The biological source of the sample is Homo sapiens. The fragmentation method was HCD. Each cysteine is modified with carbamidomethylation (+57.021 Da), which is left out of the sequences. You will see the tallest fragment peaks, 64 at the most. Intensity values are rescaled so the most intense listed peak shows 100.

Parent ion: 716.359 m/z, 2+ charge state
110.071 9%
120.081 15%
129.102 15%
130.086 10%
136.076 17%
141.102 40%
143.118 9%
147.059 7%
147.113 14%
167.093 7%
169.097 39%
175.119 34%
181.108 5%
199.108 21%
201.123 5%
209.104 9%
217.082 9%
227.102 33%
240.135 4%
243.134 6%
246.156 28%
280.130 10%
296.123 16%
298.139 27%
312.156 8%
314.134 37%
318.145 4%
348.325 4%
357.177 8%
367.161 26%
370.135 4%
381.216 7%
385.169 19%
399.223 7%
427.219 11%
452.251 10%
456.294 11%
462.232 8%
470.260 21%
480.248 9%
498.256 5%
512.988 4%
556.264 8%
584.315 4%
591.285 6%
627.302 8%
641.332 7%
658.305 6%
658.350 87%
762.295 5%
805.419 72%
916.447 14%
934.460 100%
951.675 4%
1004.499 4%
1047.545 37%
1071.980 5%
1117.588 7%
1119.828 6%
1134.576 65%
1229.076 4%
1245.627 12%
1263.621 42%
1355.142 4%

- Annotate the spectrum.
  - 175.119: y_1 +R
- 246.156: y_2 +A
- 462.232: y_4 +SE
- 658.350: y_6 +PV
- 805.419: y_7 +F
- 934.460: y_8 +E
- 1047.545: y_9 +I
- 1134.576: y_10 +S
- 1263.621: y_11 +E
- 169.097: b_2 +AP
- 298.139: b_3 +E
- 385.169: b_4 +S
- 498.256: b_5 +I
- 627.302: b_6 +E
- 916.447: y_8-H2O
- 280.130: b_3-H2O
- 367.161: b_4-H2O
- 480.248: b_5-H2O
- 141.102: a_2
- 357.177: a_4
- 470.260: a_5
- 199.108: PE-CO internal
- 201.123: SI internal
- 217.082: ES internal
- 227.102: PE internal
- 243.134: IE internal
- 296.123: PES-H2O internal
- 314.134: PES internal
- 427.219: PESI internal
- 556.264: PESIE internal
- 120.081: imm. F

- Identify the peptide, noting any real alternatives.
  APESIEFPVSEAR
Probability correct: 99%

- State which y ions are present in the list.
  y1, y2, y4, y6, y7, y8, y9, y10 and y11.

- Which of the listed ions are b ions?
  b2, b3, b4, b5 and b6.